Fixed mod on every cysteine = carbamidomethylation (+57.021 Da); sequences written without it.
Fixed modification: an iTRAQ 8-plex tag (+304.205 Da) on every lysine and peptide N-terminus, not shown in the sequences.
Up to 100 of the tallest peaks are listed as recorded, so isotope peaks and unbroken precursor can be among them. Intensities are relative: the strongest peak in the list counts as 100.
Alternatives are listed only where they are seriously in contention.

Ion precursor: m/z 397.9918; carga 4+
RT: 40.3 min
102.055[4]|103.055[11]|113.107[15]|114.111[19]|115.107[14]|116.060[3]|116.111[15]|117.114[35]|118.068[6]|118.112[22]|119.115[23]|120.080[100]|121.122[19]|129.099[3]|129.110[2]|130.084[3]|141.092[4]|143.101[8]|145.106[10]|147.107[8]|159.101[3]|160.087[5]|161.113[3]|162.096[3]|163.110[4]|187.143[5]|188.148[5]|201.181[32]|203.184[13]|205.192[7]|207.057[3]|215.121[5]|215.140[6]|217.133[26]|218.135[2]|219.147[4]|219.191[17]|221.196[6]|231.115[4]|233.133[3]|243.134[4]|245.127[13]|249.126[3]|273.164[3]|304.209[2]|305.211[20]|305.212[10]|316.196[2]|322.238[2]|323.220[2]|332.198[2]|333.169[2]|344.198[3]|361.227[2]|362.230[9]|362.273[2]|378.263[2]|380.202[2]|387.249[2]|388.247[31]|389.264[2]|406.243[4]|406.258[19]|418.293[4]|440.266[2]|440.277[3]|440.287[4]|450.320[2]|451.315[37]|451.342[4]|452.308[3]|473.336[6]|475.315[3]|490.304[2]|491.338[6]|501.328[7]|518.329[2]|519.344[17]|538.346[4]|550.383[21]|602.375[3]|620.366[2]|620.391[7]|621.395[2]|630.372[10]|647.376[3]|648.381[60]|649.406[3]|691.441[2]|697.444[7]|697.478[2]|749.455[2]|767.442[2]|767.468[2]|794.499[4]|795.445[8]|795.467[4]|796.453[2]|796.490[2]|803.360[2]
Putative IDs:
1. TLEFPFVK - high, 99%
PTMs: only the fixed ones
Molecular formula: C63[13C]14H121N15[15N]2O18
Precursor error: -6.6 ppm
Explained intensity: 45%
Backbone bonds with an ion: 7 of 7
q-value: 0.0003
Protein: Structural maintenance of chromosomes flexible hinge domain-containing protein 1 (Smchd1, Q6P5D8)
Location: 1561-1568
Species: Mus musculus
Stretches of unproven order: none
Peak assignments: 102.055 [immonium E], 113.107 [reporter ion], 114.111 [reporter ion], 115.107 [reporter ion], 116.111 [reporter ion], 117.114 [reporter ion], 118.112 [reporter ion], 119.115 [reporter ion], 121.122 [reporter ion], 305.211 [intact tag], 378.263 [a1], 406.258 [b1], 451.315 [y1], 491.338 [a2], 501.328 [b2-H2O], 519.344 [b2], 550.383 [y2], 620.391 [a3], 621.395 [a3 M+1], 630.372 [b3-H2O], 648.381 [b3], 697.444 [y3], 794.499 [y4], 795.445 [b4], 796.453 [b4 M+1]

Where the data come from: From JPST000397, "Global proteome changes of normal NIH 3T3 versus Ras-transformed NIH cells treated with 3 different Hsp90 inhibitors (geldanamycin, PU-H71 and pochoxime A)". Material from Mus musculus was analysed. Sample details: material: cultured fibroblast cells; time: 24 h treatment; medium: DMEM with 10% fetal bovine serum; mixed in run: normal NIH-3T3 and Ras-transformed NIH-3T3 cells treated with vehicle (DMSO), geldanamycin, PU-H71 or pochoxime A. The proteins underwent trypsin digestion. Instrument for these spectra: TripleTOF 5600.